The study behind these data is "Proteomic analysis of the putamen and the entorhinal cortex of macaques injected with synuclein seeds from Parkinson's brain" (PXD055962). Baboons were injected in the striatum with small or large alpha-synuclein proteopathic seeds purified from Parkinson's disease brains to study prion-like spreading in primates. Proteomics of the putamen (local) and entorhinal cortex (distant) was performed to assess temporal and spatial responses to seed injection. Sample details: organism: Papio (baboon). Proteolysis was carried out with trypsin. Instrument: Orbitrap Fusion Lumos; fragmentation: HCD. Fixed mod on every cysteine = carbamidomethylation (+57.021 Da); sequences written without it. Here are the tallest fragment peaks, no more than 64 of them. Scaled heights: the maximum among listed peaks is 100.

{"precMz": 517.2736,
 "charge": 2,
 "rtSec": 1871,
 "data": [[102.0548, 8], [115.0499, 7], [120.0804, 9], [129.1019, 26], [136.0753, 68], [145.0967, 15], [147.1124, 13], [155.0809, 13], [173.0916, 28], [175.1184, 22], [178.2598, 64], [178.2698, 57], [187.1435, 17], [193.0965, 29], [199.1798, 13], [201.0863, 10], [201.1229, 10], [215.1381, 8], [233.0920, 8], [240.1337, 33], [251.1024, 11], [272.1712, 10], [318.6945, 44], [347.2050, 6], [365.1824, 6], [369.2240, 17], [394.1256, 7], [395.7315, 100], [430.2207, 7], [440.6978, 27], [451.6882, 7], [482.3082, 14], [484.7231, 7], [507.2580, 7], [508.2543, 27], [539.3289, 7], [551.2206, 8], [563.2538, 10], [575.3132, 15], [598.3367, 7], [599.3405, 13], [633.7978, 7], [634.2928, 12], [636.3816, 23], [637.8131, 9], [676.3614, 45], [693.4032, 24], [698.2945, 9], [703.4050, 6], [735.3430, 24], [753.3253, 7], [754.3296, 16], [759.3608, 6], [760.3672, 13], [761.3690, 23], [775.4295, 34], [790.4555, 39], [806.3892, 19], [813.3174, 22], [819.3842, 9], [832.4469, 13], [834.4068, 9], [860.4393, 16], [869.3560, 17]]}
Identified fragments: 175.1184 (y1) | 272.1712 (y2) | 482.3082 (y4) | 539.3289 (y5) | 636.3816 (y6) | 318.6945 (y6^2) | 693.4032 (y7) | 347.2050 (y7^2) | 790.4555 (y8) | 395.7315 (y8^2) | 115.0499 (b2) | 102.0548 (immonium E)
Match: GGEPGPGPLPR
How sure: 0.99
Elemental formula: C45H72N14O14 | Theoretical neutral mass: 1032.5352 Da | Precursor mass error: -2.5 ppm | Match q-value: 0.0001 | Protein match: DM1 locus, WD repeat containing (DMWD, A0A0A0MVK8) | Location: 478-488 | Measured neutral mass: 1032.533 Da | Residues whose order the peaks leave open: P8-L9